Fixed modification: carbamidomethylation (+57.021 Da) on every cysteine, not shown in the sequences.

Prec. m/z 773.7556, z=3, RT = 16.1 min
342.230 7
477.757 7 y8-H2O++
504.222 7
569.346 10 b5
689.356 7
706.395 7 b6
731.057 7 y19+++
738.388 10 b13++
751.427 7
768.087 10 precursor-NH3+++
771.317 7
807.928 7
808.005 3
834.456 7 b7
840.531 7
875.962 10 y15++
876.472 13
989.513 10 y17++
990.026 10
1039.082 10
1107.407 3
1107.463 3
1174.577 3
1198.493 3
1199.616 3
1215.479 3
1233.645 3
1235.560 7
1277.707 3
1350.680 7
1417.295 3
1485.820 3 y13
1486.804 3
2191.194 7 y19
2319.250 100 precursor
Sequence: KNVQVHQSILEAQAAELRER
Estimated confidence: high
Mass error: -0.2 ppm
Bond coverage: 6 of 19
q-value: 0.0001
Precursor neutral mass: 2318.245 Da
Order not shown by the fragments: N2-V3, Q4-V5, S8-Q13, A14-R20

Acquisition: Sample conditions: organism: Schwanniomyces etchellsii; strain: CECT 11406; material: yeast cells. Protease: trypsin. Tandem mass spectra were obtained on TripleTOF 6600+.